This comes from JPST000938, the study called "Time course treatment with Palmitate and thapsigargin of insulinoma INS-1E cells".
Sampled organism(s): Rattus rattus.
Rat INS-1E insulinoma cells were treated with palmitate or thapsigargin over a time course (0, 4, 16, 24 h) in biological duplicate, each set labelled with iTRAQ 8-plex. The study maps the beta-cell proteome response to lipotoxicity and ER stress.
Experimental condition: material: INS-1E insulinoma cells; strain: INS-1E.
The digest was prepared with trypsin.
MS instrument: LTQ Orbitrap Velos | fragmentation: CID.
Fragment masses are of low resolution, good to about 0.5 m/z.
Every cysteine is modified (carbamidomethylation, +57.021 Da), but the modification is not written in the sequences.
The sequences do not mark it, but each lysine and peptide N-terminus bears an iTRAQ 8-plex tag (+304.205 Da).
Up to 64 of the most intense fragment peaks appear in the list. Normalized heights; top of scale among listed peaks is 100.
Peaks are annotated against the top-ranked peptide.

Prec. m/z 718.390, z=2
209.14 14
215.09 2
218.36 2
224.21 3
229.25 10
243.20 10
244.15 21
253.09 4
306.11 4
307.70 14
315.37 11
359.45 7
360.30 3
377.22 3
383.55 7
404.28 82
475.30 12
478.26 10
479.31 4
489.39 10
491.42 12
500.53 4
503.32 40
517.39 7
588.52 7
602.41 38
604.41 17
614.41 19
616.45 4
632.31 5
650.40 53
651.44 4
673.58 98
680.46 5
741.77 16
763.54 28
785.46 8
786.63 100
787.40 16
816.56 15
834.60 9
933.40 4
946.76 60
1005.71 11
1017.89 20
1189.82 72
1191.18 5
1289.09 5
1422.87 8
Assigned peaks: 650.40 (y(6)), 763.54 (y(7) +I), 834.60 (y(8) +A), 489.39 (b(2) +AL), 602.41 (b(3) +L), 673.58 (b(4) +A), 786.63 (b(5) +I), 946.76 (b(6) +C), 1017.89 (b(7) +A), 1189.82 (b(9) +GD), 1289.09 (b(10) +V), 229.25 (y(2)-H2O), 632.31 (y(6)-H2O), 816.56 (y(8)-H2O), 651.44 (y(6) M+1)
Possible identities: {"ALLAICAGDVE": "99%"}
Chemical formula: C55[13C]7H106N15[15N]O20S
Share of listed intensity explained: 57%
Bond coverage: 8 of 10
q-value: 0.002
Neutral mass: 1434.765 Da